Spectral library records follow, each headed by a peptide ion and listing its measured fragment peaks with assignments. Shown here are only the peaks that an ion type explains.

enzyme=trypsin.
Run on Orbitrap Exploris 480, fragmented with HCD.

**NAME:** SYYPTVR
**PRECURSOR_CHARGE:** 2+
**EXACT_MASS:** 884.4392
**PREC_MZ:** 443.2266
# mz Int. Ion
136.0759 688 imm. Y
158.0926 16 y1-NH3
175.1193 126 y1
181.0971 12 int PT-H2O
199.1073 23 int PT
201.1234 27 int TV
223.1078 1000 a2
236.6476 161 y4^2
251.1026 220 b2
257.1618 18 y2-NH3
274.1882 22 y2
318.1799 32 y5^2
358.2085 14 y3-NH3
375.2352 72 y3
454.2759 36 y4-H2O
455.2629 79 y4-NH3
472.2878 758 y4
617.3372 17 y5-H2O
618.3265 38 y5-NH3
635.3508 550 y5
798.4067 19 y6
$$$$
Probability correct: 0.99